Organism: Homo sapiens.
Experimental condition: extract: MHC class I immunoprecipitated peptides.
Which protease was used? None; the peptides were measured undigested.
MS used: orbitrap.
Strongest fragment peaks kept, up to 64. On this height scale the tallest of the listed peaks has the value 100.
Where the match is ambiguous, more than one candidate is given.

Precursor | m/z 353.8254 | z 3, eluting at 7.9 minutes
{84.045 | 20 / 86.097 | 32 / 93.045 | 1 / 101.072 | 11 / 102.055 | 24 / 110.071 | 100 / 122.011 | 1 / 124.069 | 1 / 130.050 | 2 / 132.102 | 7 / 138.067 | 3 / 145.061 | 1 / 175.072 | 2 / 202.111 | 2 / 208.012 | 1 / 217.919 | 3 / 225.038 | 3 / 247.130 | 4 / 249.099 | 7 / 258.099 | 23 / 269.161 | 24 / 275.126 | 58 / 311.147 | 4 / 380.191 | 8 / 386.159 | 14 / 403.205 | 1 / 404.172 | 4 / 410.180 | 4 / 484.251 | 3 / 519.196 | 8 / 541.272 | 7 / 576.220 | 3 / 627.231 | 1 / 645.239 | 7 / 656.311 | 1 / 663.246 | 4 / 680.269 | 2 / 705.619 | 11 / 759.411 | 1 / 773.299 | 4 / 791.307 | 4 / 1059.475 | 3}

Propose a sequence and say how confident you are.
1. HHEDGSQHI (0.99)

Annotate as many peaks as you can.
y1+: 132.102
y2+: 269.161
y4+: 484.251
y5+: 541.272
y6+: 656.311
b2+: 275.126
b2++: 138.067
b3+: 404.172
b4+: 519.196
b5+: 576.220
b6+: 663.246
b7+: 791.307
y3-NH3+: 380.191
b3-H2O+: 386.159
b6-H2O+: 645.239
b7-H2O+: 773.299
a2+: 247.130
internal GS: 145.061
internal GSQH: 410.180
immonium E-H2O: 84.045
immonium L/I: 86.097
immonium Q: 101.072
immonium E: 102.055
immonium H: 110.071